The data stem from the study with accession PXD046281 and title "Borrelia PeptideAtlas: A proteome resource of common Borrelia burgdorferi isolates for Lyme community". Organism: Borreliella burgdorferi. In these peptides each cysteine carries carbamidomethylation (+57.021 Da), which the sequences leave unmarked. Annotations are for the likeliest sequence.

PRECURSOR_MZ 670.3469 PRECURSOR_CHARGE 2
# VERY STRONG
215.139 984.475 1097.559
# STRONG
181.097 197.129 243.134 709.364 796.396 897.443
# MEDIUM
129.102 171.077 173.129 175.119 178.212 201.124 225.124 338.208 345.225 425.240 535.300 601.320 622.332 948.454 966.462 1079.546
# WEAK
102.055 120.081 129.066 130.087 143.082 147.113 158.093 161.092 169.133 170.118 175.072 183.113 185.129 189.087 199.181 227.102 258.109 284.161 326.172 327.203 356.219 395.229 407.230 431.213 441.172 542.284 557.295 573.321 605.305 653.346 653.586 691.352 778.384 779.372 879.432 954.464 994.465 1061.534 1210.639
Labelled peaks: none
Peptide call: no peptide assigned
Observed mass: 1338.679 Da